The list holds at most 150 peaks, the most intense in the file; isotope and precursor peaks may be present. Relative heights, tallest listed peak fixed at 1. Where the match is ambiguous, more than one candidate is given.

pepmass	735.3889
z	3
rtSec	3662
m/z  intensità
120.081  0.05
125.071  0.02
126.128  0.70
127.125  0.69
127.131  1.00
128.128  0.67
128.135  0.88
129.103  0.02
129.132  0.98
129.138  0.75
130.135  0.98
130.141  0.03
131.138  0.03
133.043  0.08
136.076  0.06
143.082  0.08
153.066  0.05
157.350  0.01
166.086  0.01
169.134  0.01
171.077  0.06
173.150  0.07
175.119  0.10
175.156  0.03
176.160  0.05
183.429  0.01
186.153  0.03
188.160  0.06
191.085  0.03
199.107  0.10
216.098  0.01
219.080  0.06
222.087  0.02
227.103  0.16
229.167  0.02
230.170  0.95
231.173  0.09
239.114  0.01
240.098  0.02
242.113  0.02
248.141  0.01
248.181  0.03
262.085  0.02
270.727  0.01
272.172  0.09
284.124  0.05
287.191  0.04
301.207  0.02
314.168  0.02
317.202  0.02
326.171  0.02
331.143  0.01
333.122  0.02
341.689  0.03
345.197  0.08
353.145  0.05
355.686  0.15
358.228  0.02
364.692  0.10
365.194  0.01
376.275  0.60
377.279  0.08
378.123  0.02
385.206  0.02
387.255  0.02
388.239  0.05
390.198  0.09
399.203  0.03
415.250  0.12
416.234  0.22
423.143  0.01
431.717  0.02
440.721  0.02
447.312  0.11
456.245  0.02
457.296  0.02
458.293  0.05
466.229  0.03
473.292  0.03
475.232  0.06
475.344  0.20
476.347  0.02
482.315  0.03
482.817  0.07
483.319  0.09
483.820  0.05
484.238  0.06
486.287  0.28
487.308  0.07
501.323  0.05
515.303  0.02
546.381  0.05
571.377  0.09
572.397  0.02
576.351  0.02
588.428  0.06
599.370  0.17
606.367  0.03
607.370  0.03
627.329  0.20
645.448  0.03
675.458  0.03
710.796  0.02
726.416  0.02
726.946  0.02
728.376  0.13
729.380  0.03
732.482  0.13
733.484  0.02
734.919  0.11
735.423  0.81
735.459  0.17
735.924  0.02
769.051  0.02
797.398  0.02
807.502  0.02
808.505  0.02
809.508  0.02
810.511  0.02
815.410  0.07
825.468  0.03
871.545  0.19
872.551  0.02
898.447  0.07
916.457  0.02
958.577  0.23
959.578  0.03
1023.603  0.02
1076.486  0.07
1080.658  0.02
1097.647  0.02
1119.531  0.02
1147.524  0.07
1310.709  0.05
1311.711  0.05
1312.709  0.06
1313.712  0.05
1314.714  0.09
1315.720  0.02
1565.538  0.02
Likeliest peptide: (tmt)-DAPNTSTC(cam)AVPEGSLVK(tmt) [90%]
Modifications: a TMT 6/10/11-plex tag on the N-terminus, carbamidomethylation on C8 and a TMT 6/10/11-plex tag on K17 | Elemental formula: C88[13C]8H160N22[15N]2O32S | Intensity explained: 66% | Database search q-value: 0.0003 | Precursor neutral mass: 2203.145 Da | Residues the ladder does not order: P3-N4, P11-E12
Labelled peaks:
126.13 reporter ion
127.13 reporter ion
127.13 reporter ion
128.13 reporter ion
128.14 reporter ion
129.13 reporter ion
129.14 reporter ion
130.14 reporter ion
130.14 reporter ion
131.14 reporter ion
133.04 imm. C(cam)
230.17 cleaved tag
231.17 cleaved tag+i
284.12 internal PEG
317.20 a1
326.17 internal VPE
331.14 internal C(cam)AV
333.12 internal TC(cam)A
345.20 b1
358.23 y5-NH3^2
376.28 y1
377.28 y1+i
388.24 a2
416.23 b2
475.34 y2
476.35 y2+i
484.24 internal PEGSL
588.43 y3
627.33 b4
675.46 y4
728.38 b5
729.38 b5+i
732.48 y5
733.48 y5+i
797.40 b6-H2O
815.41 b6
898.45 b7-H2O
916.46 b7
958.58 y7
959.58 y7+i
1076.49 b8
1119.53 a9
1147.52 b9
Likely interfering peptide: (tmt)-GQALPEVVAK(tmt) [z=2] - b2 415.25, y2 447.31, b3 486.29, y3 546.38, b4 599.37, y4 645.45, b6 825.47, y6 871.55, b8 1023.60

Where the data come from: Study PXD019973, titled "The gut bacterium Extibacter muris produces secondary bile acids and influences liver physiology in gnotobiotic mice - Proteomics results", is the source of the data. Organism: Mus musculus. Recorded for this sample: material: liver. Digestion was done with trypsin. Spectrometer: Q Exactive HF.